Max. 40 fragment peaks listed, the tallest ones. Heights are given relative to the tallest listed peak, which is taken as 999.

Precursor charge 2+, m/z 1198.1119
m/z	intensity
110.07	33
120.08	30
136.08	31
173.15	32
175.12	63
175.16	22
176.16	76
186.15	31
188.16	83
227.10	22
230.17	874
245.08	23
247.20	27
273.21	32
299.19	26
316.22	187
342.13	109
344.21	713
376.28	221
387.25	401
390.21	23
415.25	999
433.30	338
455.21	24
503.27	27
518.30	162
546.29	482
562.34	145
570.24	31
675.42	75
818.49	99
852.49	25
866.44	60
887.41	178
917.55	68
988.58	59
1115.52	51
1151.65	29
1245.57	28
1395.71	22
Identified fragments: 376.28 (y1 +K[TMT6plex]) | 433.30 (y2 +G) | 562.34 (y3 +E) | 675.42 (y4 +I) | 818.49 (y5 +E[Methyl]) | 917.55 (y6 +V) | 988.58 (y7 +A) | 1151.65 (y8 +Y) | 1395.71 (y10 +DE) | 344.21 (b1 +[TMT6plex]-N) | 415.25 (b2 +A) | 546.29 (b3 +M) | 887.41 (b6 +PED) | 1115.52 (b8 +ID) | 316.22 (a1) | 387.25 (a2) | 518.30 (a3) | 227.10 (internal PE) | 245.08 (internal ED) | 342.13 (internal PED) | 455.21 (internal PEDI) | 570.24 (internal PEDID) | 136.08 (immonium Y) | 230.17 (intact tag)
What it could be:
* [TMT6plex]-NAMPEDIDEYAVE[Methyl]IEGK[TMT6plex], highly likely, 90%
Mods: a TMT 6/10/11-plex tag on the N-terminus, methylation on E13 and a TMT 6/10/11-plex tag on K17; Formula: C99[13C]8H169N21[15N]2O36S; Theoretical neutral mass: 2394.2030 Da; Mass error: +2.6 ppm; Backbone bonds with an ion: 14 of 16; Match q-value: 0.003; Source protein: Titin (Ttn, A2ASS6); Residues: 13157-13173; Organism: Mus musculus; Observed mass: 2394.209 Da

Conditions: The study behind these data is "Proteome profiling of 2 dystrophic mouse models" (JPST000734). Derived from Mus musculus. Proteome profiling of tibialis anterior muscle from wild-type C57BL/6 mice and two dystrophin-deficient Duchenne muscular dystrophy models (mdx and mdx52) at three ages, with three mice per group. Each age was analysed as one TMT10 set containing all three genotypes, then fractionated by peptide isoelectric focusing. Sample details: strain: C57BL/6 background; material: tibialis anterior muscle; health: mixed: healthy and Duchenne muscular dystrophy models; time: 16 weeks of age; multiplexed genotypes: wild type, mdx, mdx52 (3 mice each); fraction: IEF fraction 09. Digestion was done with trypsin. Fragmentation: HCD; instrument: Q Exactive.